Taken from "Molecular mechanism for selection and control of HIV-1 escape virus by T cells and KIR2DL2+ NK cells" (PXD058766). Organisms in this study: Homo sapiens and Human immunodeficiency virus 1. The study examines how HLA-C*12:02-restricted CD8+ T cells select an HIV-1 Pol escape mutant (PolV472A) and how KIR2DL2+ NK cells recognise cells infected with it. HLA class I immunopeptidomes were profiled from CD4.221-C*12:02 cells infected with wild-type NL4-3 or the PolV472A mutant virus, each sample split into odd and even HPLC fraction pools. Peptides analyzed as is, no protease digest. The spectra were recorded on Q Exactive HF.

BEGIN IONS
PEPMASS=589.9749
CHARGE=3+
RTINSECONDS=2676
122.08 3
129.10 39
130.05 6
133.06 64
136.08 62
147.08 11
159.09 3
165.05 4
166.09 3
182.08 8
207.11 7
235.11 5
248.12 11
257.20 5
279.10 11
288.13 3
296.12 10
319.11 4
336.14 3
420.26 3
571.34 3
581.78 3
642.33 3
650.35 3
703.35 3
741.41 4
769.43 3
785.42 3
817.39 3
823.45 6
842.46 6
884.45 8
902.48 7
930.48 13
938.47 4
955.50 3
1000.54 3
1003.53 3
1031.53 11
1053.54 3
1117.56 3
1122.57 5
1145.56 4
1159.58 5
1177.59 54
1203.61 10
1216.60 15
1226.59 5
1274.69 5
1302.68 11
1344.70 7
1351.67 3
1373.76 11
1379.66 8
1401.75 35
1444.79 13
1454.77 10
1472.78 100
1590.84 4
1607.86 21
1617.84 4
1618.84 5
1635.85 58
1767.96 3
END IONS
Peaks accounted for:
* 129.10 = b2(2+)
* 133.06 = y1
* 136.08 = imm(Y)
* 207.11 = internal SF-CO
* 235.11 = internal SF
* 257.20 = b2
* 279.10 = y2-NH3
* 296.12 = y2
* 420.26 = b3
* 650.35 = b5
* 938.47 = y8-NH3
* 955.50 = y8
* 1203.61 = b9
* 1274.69 = a10
* 1302.68 = b10
* 1373.76 = a11
* 1401.75 = b11
* 1444.79 = a12
* 1472.78 = b12
* 1607.86 = a13
* 1617.84 = b13-H2O
* 1618.84 = b13-H2O iso1
* 1635.85 = b13
Putative peptide: KKYTEYSFRVVAYN, near certain
Precursor mass error: +2.1 ppm | Intensity explained: 64% | Bonds covered: 9 of 13 | Species: Homo sapiens